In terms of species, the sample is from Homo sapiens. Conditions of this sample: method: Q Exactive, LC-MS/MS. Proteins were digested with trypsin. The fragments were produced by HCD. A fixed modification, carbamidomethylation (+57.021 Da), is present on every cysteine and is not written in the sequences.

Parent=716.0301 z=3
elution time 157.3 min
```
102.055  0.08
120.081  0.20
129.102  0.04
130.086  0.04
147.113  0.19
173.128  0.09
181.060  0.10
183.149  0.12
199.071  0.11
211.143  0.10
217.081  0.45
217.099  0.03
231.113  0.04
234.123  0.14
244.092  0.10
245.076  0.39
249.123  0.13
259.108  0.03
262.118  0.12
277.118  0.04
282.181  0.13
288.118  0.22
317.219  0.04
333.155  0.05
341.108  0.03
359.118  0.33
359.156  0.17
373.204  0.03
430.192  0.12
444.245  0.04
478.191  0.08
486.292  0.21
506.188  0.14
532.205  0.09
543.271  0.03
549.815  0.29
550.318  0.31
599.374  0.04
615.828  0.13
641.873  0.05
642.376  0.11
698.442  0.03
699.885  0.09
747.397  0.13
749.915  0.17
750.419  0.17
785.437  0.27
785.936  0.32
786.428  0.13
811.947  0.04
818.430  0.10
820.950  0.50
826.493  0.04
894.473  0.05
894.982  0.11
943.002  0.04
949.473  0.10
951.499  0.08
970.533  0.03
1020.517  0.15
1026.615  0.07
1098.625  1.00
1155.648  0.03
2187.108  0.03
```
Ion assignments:
| m/z | ion |
|---|---|
| 102.055 | E immonium |
| 120.081 | F immonium |
| 129.102 | y1-H2O |
| 130.086 | y1-NH3 |
| 147.113 | y1 |
| 183.149 | internal-IP-CO |
| 211.143 | internal-IP |
| 217.081 | a2 |
| 234.123 | internal-NF-CO |
| 244.092 | internal-EN |
| 245.076 | b2 |
| 262.118 | internal-NF |
| 282.181 | internal-AIP |
| 288.118 | internal-ATD |
| 317.219 | y3 |
| 333.155 | internal-NFA |
| 341.108 | b3-H2O |
| 359.118 | b3 |
| 359.156 | internal-AATD |
| 478.191 | a4 |
| 506.188 | b4 |
| 549.815 | y10^2 |
| 550.318 | y10^2 isotope |
| 641.873 | y12^2 |
| 749.915 | y14^2 |
| 750.419 | y14^2 isotope |
| 785.437 | y15^2 |
| 785.936 | y15^2 isotope |
| 811.947 | y16-H2O^2 |
| 820.950 | y16^2 |
| 894.473 | y17^2 |
| 943.002 | y18-NH3^2 |
| 951.499 | y18^2 |
| 1098.625 | y10 |
Likeliest peptide: DENFAATDAIPSNVLRDAVK - very likely
PTMs: none | Calculated mass: 2145.0702 Da | Precursor error: -0.8 ppm | Matched intensity: 73% | Bond coverage: 9 of 19 | Protein match: M-phase phosphoprotein 8 (MPHOSPH8, Q99549) | Location: 556-575 | Precursor neutral mass: 2145.068 Da